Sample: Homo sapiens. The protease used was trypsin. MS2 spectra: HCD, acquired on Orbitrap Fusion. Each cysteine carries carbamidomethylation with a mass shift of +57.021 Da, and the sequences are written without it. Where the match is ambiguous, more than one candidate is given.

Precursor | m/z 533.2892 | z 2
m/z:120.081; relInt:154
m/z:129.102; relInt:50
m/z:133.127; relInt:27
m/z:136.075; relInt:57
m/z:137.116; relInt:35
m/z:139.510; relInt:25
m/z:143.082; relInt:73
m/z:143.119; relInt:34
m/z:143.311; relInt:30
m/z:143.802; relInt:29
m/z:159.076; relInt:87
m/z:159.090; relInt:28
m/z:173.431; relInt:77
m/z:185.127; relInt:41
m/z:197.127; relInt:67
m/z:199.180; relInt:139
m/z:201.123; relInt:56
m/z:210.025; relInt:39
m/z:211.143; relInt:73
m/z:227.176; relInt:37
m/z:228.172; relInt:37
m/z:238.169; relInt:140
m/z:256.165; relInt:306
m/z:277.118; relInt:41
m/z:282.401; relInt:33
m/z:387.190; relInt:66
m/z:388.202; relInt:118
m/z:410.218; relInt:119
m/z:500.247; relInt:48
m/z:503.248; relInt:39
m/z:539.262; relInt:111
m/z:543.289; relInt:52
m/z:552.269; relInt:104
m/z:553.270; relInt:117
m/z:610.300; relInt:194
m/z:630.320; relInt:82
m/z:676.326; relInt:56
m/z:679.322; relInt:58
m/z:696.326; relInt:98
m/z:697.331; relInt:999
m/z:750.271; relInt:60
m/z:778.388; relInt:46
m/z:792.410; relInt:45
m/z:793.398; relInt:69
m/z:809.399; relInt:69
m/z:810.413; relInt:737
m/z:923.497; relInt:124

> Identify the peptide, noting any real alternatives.
1. AAIISAEGDSK(+4) 99%

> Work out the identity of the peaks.
133.127 is y1-H2O, 143.082 is b2, 159.076 is int. SA, 185.127 is int. AI, 199.180 is int. II-CO, 201.123 is int. IS, 227.176 is int. II, 228.172 is a3, 238.169 is y2, 256.165 is b3, 410.218 is y4, 539.262 is y5, 610.300 is y6, 679.322 is y7-H2O, 697.331 is y7, 792.410 is y8-H2O, 810.413 is y8, 923.497 is y9

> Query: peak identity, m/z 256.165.
The signal at m/z 256.165 is annotated b3: the first 3 residues (AAI), charge 1+.

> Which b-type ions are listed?
b2 and b3.

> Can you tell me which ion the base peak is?
The peak at m/z 697.331 is assigned to y7, which represents the last 7 residues (SAEGDSK), charge 1+.

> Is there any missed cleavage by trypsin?
Missed cleavages: none.